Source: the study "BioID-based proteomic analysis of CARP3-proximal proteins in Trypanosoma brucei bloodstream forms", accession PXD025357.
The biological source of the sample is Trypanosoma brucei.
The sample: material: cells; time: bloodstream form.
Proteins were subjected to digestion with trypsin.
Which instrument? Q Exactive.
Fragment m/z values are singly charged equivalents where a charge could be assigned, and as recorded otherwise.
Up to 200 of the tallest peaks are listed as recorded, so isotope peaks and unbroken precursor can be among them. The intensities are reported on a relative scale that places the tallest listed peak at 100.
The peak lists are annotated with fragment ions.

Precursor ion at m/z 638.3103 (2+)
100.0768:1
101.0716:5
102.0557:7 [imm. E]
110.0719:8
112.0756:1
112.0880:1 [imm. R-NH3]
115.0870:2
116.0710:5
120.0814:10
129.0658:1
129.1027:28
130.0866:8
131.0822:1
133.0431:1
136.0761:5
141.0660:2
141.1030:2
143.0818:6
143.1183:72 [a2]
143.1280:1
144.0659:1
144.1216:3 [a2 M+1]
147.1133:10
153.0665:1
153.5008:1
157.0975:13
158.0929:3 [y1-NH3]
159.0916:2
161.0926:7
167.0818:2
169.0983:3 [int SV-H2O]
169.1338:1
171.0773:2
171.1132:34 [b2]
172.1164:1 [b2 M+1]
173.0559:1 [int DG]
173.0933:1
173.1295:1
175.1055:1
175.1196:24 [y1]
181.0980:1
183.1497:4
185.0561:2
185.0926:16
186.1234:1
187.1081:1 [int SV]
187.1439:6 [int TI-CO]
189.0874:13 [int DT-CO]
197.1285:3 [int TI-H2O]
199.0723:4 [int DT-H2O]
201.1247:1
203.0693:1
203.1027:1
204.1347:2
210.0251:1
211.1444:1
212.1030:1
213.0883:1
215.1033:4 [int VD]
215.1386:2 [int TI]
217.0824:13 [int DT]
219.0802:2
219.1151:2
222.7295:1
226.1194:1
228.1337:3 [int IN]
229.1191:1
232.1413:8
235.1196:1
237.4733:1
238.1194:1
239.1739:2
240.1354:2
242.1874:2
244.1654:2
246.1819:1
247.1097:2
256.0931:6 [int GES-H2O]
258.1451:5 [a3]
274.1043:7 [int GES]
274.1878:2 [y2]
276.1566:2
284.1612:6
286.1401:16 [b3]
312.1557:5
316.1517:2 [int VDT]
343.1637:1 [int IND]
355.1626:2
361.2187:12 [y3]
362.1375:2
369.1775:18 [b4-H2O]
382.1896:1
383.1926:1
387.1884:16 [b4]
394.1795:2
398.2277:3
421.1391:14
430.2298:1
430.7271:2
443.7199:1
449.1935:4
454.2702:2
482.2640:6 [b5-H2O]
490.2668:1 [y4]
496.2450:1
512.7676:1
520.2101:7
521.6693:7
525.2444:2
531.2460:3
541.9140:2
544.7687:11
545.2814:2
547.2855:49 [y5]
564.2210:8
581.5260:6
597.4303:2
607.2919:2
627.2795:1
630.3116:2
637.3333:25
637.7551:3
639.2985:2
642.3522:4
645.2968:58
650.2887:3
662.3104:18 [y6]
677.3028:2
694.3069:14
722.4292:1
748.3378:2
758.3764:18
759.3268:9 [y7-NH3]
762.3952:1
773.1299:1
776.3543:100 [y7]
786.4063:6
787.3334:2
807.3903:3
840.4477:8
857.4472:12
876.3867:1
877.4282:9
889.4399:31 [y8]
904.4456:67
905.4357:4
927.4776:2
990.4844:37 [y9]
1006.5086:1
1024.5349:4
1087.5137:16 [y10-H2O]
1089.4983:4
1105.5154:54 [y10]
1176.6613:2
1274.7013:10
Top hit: AVDTINDGESVR
Estimated probability: 99%
Chemical formula: C51H86N16O22; Share of listed intensity explained: 52%; Cleavages seen: 10 of 11; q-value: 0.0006; Species: Trypanosoma brucei; Neutral mass: 1274.606 Da